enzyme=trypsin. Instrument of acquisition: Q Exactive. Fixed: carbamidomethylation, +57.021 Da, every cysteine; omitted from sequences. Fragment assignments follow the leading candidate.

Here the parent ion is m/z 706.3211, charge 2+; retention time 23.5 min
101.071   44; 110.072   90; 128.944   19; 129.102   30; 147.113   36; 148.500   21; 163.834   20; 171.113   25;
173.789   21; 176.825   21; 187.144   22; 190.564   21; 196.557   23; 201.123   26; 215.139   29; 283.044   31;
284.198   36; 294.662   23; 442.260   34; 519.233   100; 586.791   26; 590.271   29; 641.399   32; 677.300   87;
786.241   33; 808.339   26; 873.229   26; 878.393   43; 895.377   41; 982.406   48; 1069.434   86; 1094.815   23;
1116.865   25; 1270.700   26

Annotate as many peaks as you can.
101.071 -> imm Q, 187.144 -> a2, 215.139 -> b2, 519.233 -> y4, 590.271 -> y5, 677.300 -> y6, 808.339 -> y7, 895.377 -> y8, 982.406 -> y9, 1069.434 -> y10

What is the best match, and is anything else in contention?
LTQSSSMSAPCSR, probability 0.99

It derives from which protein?
UTP20 small subunit processome component (UTP20, A0A671YNT6), residues 350 to 362.

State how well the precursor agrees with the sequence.
Theoretical m/z = 706.3189, thus error = +3.2 ppm.